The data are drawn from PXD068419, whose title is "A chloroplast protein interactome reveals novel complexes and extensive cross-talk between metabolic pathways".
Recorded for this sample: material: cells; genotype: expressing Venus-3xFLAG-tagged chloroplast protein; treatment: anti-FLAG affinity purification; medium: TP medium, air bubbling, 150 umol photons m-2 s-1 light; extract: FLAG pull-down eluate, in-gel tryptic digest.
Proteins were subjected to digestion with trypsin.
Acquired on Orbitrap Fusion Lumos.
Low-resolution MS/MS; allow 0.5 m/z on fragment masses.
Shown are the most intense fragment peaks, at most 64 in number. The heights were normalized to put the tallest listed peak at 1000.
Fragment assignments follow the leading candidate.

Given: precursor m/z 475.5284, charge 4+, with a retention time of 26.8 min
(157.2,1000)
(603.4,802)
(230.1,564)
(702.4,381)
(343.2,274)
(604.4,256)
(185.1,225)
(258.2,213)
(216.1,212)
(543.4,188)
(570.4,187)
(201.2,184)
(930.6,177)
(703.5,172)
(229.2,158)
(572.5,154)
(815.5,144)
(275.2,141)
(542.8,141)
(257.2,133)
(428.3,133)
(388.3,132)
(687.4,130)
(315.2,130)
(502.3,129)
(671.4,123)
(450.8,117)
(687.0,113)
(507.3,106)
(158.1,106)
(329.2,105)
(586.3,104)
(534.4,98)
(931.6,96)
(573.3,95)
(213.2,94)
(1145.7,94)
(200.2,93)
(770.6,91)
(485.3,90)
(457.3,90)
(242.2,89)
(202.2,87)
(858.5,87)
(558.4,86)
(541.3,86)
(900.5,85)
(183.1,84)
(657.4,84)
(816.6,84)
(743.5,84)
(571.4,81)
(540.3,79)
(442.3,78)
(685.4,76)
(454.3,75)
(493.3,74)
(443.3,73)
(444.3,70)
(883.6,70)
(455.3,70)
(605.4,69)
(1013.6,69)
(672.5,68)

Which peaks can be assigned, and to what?
275.2,y2
388.3,y3
502.3,y4
603.4,y5
702.4,y6
815.5,y7
930.6,y8
1145.7,y10
687.0,y12^2+
743.5,y13^2+
858.5,y15^2+
185.1,b2
542.8,b10^2+
257.2,y2-H2O
258.2,y2-NH3
586.3,y5-NH3
685.4,y6-NH3
157.2,a2
485.3,b9^2+ or y4-NH3
604.4,y5 isotope
703.5,y6 isotope
816.6,y7 isotope
931.6,y8 isotope

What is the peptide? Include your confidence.
AIDNIKVSKDLVTNLQK, 99%

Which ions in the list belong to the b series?
b2 and b10.

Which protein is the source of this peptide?
Small ribosomal subunit protein uS3c (rps3, Q08365), residues 105 to 121.